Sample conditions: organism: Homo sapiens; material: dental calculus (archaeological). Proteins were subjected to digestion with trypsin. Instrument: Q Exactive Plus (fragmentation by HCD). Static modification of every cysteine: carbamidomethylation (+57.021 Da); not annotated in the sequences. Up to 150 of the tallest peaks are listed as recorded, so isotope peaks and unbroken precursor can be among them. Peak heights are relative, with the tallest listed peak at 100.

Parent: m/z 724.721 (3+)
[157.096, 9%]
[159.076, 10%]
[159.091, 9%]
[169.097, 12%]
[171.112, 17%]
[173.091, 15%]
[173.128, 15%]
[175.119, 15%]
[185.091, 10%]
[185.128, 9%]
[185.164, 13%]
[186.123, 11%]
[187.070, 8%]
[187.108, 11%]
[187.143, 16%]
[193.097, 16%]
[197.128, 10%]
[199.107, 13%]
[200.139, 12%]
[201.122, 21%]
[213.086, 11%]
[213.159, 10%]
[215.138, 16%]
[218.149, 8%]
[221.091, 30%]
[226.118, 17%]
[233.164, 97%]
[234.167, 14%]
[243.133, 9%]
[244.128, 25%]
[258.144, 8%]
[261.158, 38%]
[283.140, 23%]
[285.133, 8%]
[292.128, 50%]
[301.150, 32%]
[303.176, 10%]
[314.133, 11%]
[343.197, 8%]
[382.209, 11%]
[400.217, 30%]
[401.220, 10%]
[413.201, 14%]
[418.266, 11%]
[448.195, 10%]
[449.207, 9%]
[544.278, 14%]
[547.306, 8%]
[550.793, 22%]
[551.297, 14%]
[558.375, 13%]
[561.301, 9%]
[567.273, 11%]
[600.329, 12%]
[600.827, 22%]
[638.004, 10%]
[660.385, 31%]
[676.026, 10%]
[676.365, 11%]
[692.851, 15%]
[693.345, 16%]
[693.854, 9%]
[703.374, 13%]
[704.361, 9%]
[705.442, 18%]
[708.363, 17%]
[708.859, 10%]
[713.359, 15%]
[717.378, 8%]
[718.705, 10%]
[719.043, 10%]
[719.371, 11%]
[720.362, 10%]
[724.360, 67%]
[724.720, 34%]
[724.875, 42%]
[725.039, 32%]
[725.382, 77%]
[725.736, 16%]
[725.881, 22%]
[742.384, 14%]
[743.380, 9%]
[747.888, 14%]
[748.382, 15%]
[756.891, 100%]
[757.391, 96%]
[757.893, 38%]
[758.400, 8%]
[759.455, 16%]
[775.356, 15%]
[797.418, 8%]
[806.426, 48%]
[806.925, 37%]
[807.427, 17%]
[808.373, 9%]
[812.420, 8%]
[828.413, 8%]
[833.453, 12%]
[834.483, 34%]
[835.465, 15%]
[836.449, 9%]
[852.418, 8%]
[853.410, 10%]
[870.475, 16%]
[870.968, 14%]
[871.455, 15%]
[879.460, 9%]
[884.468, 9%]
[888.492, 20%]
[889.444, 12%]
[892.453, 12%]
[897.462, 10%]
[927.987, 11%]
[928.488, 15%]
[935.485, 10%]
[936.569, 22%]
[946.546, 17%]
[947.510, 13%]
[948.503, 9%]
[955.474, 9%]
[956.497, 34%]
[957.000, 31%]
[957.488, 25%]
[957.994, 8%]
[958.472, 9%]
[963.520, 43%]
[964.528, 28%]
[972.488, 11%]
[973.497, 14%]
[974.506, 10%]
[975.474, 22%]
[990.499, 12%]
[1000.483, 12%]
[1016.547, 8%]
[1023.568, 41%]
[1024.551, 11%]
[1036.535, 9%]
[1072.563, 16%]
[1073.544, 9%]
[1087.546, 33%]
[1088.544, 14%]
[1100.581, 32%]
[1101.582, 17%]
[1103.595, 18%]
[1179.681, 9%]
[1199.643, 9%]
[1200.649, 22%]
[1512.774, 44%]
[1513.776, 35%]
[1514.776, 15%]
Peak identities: 558.38 y5, 705.44 y6, 834.48 y7, 963.52 y8, 1100.58 y9, 550.79 y9++, 1199.64 y10, 600.33 y10++, 708.36 y12++, 1512.77 y13, 756.89 y13++, 806.43 y14++, 870.48 y15++, 927.99 y16++, 956.50 y17++, 638.00 y17+++, 261.16 b2, 561.30 b5, 973.50 b9, 1072.56 b10, 200.14 y3-NH3++, 747.89 y13-H2O++, 748.38 y13-NH3++, 797.42 y14-H2O++, 544.28 b5-NH3, 233.16 a2, 724.72 prec+++, 301.15 int GDK, 314.13 int PSE, 343.20 int DKV, 400.22 int GDKV, 413.20 int VPSE, 234.17 a2 isotope, 401.22 int GDKV isotope, 551.30 y9++ isotope, 708.86 y12++ isotope, 757.39 y13++ isotope, 757.89 y13++ 2nd isotope, 758.40 y13++ 3rd isotope, 806.93 y14++ isotope, 807.43 y14++ 2nd isotope, 870.97 y15++ isotope, 928.49 y16++ isotope, 957.00 y17++ isotope, 964.53 y8 isotope, 974.51 b9 isotope, 1101.58 y9 isotope, 1513.78 y13 isotope, 1514.78 y13 2nd isotope
Top candidate: FLGDKVPSEVHEEFAALRK 0.99
Modified residues: none
Chemical formula: C99H154N26O29
Matched intensity: 44%
Neutral mass: 2171.141 Da
Residues whose order the peaks leave open: F1-L2, S8-E9, A15-K19